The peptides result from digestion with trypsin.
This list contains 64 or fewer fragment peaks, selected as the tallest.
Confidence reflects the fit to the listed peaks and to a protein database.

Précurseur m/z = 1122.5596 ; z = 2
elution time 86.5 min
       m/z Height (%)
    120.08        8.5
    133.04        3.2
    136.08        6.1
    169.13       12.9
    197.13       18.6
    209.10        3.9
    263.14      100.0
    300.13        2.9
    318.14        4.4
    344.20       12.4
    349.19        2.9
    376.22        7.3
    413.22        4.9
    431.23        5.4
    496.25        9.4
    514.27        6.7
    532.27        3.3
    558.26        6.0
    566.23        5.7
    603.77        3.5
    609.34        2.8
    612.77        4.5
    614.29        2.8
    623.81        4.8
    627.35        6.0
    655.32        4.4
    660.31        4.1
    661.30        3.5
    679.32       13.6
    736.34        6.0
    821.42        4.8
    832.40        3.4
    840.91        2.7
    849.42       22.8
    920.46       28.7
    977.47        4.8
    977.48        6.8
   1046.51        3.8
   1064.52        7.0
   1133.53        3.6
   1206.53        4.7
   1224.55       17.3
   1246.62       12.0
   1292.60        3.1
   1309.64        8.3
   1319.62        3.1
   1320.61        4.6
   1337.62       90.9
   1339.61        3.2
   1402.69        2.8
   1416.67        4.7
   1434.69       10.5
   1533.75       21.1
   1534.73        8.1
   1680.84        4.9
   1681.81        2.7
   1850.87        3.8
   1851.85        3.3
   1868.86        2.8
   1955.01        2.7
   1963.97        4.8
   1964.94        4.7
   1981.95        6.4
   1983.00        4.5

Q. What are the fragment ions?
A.
263.14	y2 +PF
376.22	y3 +L
209.10	b2 +AH
566.23	b5 +NQD
679.32	b6 +L
736.34	b7 +G
849.42	b8 +L
920.46	b9 +A
977.48	b10 +G
1064.52	b11 +S
1224.55	b12 +C[Carbamidomethyl]
612.77	b12²⁺
1337.62	b13 +L
1434.69	b14 +P
1533.75	b15 +V
1680.84	b16 +F
840.91	b16²⁺
661.30	b6-H2O
832.40	b8-NH3
1046.51	b11-H2O
1206.53	b12-H2O
603.77	b12-H2O²⁺
1319.62	b13-H2O
1320.61	b13-NH3
660.31	b13-H2O²⁺
1416.67	b14-H2O
1850.87	b18-H2O
1851.85	b18-NH3
1963.97	b19-H2O
1964.94	b19-NH3
1309.64	a13
169.13	PV-CO internal
197.13	PV internal
344.20	PVF internal
431.23	PVFS internal
532.27	PVFST internal
120.08	immonium F
133.04	immonium C(cam)

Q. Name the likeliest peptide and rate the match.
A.
1. AHNQDLGLAGSC[Carbamidomethyl]LPVFSTLPF: confident

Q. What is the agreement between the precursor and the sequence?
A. Referenced to the computed m/z of 1122.5595, the error is +0.1 ppm.

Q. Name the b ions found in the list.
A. b2, b5, b6, b7, b8, b9, b10, b11, b12, b13, b14, b15 and b16.

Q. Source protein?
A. Collagen alpha-4(IV) chain (COL4A4, P53420), residues 1502 to 1522.